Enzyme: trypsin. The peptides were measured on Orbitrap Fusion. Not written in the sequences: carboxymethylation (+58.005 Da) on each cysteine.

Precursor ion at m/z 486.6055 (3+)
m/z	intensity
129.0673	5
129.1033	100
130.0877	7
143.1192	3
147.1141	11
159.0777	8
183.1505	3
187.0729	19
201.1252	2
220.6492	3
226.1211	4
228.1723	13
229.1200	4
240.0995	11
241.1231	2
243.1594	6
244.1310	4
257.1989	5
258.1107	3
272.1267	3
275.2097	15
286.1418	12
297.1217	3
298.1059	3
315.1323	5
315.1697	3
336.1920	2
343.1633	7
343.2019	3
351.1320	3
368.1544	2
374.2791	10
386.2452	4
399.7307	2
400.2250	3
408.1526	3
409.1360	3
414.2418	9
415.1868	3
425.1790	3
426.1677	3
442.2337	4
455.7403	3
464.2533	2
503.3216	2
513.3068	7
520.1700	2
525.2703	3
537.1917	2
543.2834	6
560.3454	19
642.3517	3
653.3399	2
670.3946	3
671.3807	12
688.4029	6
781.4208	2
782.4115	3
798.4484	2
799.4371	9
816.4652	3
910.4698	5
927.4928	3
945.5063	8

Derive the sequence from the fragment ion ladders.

The uncharged mass of the precursor at m/z 486.6055 (3+) is 1456.795 Da.

y series (read from the C-terminus; start 19.018, water plus a proton):
y1 147.1141: +128.0963 = K
y2 275.2097: +128.0956 = K
y3 374.2791: +99.0694 = V
y4 503.3216: +129.0425 = E
y5 560.3454: +57.0238 = G
y6 688.4029: +128.0575 = Q
y7 816.4652: +128.0623 = Q
y8 945.5063: +129.0411 = E
Remaining mass between the last y ion and MH+: 512.30 = a gap of unknown composition

b ladder, starting at 1.007 for a proton, read from the N-terminus:
b2 228.1723: +227.1650 = a gap that may be K + V (this step gives no order)
b3 343.2019: +115.0296 = D
b4 414.2418: +71.0399 = A
b5 513.3068: +99.0650 = V
b6 642.3517: +129.0449 = E

These steps get as far as {227.1650}DAVEQQGEVKK, leaving the gaps open.

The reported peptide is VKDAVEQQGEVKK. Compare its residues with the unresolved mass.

VK weighs 227.163, for the gap of 227.1650.
Peptide mass: 1456.789 Da (calculated).

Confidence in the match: secure, 99%
Assignments: [(129.1033, "y1-H2O"), (130.0877, "y1-NH3"), (147.1141, "y1"), (228.1723, "b2"), (243.1594, "y4-H2O^2"), (257.1989, "y2-H2O"), (275.2097, "y2"), (286.1418, "int(DAV)"), (297.1217, "int(QGE-H2O)"), (315.1323, "int(QGE)"), (315.1697, "int(KDA)"), (336.1920, "y6-NH3^2"), (343.2019, "b3"), (374.2791, "y3"), (386.2452, "a4"), (399.7307, "y7-H2O^2"), (400.2250, "y7-NH3^2"), (414.2418, "b4"), (415.1868, "int(DAVE)"), (464.2533, "y8-H2O^2"), (503.3216, "y4"), (513.3068, "b5"), (560.3454, "y5"), (642.3517, "b6"), (670.3946, "y6-H2O"), (671.3807, "y6-NH3"), (688.4029, "y6"), (798.4484, "y7-H2O"), (799.4371, "y7-NH3"), (816.4652, "y7"), (927.4928, "y8-H2O"), (945.5063, "y8")]